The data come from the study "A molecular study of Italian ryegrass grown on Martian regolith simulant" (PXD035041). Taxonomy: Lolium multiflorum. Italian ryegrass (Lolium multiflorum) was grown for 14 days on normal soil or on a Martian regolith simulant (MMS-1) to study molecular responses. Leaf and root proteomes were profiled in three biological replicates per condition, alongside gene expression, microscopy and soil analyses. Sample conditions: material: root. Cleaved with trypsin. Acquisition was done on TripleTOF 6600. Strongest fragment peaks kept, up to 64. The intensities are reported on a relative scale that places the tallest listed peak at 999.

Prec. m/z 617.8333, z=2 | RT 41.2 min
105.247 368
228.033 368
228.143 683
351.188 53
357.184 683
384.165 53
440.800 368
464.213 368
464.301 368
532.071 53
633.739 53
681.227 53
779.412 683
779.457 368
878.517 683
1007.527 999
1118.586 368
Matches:
- VQEVVSEIFGK (confidence 90%)
Modifications: none; Elemental formula: C56H91N13O18; Monoisotopic mass: 1233.6605 Da; Bond coverage: 4 of 10; Measured neutral mass: 1233.652 Da; Residues whose order the peaks leave open: V1-Q2, V5-E7, I8-K11
Labelled peaks: 228.14 = b2, 357.18 = b3, 464.30 = y4, 779.41 = y7, 878.52 = y8, 1007.53 = y9, 1118.59 = y10-NH3